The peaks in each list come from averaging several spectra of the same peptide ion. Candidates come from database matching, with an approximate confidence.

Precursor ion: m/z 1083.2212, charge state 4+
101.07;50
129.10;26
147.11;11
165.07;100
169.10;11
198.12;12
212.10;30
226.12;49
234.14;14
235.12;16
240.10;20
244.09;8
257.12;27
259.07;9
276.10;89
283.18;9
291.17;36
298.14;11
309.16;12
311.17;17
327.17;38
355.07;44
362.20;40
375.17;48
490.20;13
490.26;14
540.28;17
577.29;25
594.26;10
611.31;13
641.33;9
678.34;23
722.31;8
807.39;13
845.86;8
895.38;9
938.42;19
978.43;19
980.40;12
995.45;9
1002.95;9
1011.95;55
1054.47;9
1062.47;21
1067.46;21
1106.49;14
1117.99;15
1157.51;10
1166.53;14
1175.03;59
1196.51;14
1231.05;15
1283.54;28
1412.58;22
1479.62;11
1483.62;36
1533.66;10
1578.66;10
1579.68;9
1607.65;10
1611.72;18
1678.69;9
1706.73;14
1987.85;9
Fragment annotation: 147.11: y1 | 234.14: y2 | 291.17: y3 | 362.20: y4 | 490.26: y5 | 577.29: y6 | 678.34: y7 | 807.39: y8 | 938.42: y9 | 1067.46: y10 | 1196.51: y11 | 1283.54: y12 | 1412.58: y13 | 1483.62: y14 | 1611.72: y15 | 1011.95: y19++ | 1062.47: y20++ | 1175.03: y22++ | 276.10: b2 | 375.17: b3 | 490.20: b4 | 129.10: y1-H2O | 1002.95: y19-H2O++ | 1117.99: y21-NH3++ | 1166.53: y22-NH3++ | 212.10: b2-CH4SO | 259.07: b2-NH3 | 311.17: b3-CH4SO | 1533.66: b13-CH4SO | 169.10: int. PA | 198.12: int. QP-CO | 226.12: int. QP | 235.12: int. PH | 244.09: int. DQ | 257.12: int. QQ | 298.14: int. PAE | 309.16: int. PQT-H2O | 327.17: int. PQT | 540.28: int. PAENK | 594.26: int. PHTEE | 611.31: int. PAENKA | 722.31: int. PHTEEQ | 101.07: Q immonium
Candidates:
1. M[Oxidation]QVDQEEPHTEEQQQQPQTPAENKAESEEMETSQAGSK, almost certain, 99%
Modified residues: oxidation on M1 | Elemental formula: C173H273N51O75S2 | Calculated mass: 4328.8557 Da | Intensity explained: 74% | Protein: Heat shock 70 kDa protein 4 (Hspa4, Q61316) | Residues whose order the peaks leave open: M1-Q2, Q5-Q16, P17-Q18, P20-N23

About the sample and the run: Derived from Mus musculus. The spectra were recorded with HCD fragmentation.